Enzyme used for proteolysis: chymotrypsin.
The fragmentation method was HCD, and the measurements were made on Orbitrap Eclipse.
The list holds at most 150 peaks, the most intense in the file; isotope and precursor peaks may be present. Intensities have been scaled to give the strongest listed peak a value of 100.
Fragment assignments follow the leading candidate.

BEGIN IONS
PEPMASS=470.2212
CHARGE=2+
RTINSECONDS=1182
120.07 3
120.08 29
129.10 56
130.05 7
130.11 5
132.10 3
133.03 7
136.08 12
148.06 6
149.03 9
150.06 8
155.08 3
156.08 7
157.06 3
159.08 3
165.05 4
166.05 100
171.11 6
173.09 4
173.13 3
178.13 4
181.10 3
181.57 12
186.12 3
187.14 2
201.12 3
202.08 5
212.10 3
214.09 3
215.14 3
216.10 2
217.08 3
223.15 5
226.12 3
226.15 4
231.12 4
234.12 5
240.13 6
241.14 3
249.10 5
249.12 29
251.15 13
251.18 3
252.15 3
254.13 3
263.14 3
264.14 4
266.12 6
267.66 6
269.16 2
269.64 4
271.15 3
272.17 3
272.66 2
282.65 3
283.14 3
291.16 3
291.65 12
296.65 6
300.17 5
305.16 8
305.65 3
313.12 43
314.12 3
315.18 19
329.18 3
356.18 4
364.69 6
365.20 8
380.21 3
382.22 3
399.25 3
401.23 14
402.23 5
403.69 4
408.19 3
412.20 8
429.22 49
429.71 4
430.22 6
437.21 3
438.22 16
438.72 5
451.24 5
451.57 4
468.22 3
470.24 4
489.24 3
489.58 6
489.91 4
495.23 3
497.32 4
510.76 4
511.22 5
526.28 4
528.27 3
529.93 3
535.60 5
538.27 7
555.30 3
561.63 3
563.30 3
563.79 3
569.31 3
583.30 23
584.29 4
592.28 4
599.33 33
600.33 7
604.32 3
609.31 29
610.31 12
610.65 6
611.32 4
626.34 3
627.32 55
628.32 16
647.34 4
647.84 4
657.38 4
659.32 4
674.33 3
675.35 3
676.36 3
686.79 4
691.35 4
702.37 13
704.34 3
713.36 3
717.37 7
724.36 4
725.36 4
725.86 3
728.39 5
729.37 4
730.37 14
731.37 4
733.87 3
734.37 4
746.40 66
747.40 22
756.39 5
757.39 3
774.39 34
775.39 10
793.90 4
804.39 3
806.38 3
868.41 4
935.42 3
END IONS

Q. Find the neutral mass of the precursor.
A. Result 938.428 Da; calc: (m/z − 1.00728) × 2.

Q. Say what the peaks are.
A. 166.05 is y1 +M(+15.99), 313.12 is y2 +F, 511.22 is y4 +PT, 868.41 is y7 +SRN, 159.08 is b2 +AS, 315.18 is b3 +R, 429.22 is b4 +N, 526.28 is b5 +P, 627.32 is b6 +T, 774.39 is b7 +F, 249.12 is y2-CH4SO, 717.37 is y6-CH4SO, 412.20 is b4-NH3, 609.31 is b6-H2O, 305.16 is b6-H2O²⁺, 305.65 is b6-NH3²⁺, 756.39 is b7-H2O, 401.23 is a4, 599.33 is a6, 746.40 is a7, 438.22 is parent-CH4SO²⁺, 120.08 is immonium F, 314.12 is y2 iso1, 402.23 is a4 iso1, 430.22 is b4 iso1, 438.72 is parent-CH4SO²⁺ iso1, 600.33 is a6 iso1, 610.31 is b6-H2O iso1, 611.32 is b6-H2O iso2, 628.32 is b6 iso1, 747.40 is a7 iso1, 757.39 is b7-H2O iso1, 775.39 is b7 iso1

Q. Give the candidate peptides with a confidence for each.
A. ASRNPTFM(+15.99) - 99%

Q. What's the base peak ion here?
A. m/z 166.05, ion y1, the last residue (M), charge 1+.

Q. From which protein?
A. AP-2 complex subunit alpha-1 (AP2A1, O95782), residues 121 to 128; number of other genes with the same peptide: 1.